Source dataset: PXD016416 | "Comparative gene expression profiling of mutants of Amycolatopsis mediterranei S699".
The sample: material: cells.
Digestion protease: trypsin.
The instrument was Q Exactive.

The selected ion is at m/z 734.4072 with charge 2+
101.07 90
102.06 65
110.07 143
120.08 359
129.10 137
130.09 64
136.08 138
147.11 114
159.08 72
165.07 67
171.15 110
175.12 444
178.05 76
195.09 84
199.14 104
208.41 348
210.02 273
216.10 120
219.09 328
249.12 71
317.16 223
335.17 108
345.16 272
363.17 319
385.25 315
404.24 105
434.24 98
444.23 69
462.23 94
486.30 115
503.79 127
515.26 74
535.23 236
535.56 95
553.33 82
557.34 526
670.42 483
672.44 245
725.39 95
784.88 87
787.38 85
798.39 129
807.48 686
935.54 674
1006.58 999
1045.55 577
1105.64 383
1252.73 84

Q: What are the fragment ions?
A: 175.12 is y1 | 385.25 is y3 | 486.30 is y4 | 557.34 is y5 | 670.42 is y6 | 807.48 is y7 | 404.24 is y7^2+ | 935.54 is y8 | 1006.58 is y9 | 503.79 is y9^2+ | 1105.64 is y10 | 553.33 is y10^2+ | 216.10 is b3 | 363.17 is b4 | 462.23 is b5 | 798.39 is b8 | 345.16 is b4-18 | 444.23 is b5-18 | 515.26 is b6-18 | 335.17 is a4 | 725.39 is parent-18^2+ | 159.08 is internal-GT | 249.12 is internal-TF | 101.07 is Q immonium | 110.07 is H immonium | 120.08 is F immonium

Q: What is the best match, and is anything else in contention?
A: GGTFVAQHIATPLR
Probability correct: 99%
Alternatives: none in contention

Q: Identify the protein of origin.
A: Bifunctional aldehyde dehydrogenase/enoyl-CoA hydratase (RAM_07940, A0A9R0U6Z7), residues 135 to 148.

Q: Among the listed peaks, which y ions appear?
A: y1, y3, y4, y5, y6, y7, y8, y9 and y10.

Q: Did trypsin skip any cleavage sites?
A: None were missed.

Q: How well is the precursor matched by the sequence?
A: Error in ppm: +0.3 (calculated m/z 734.4070).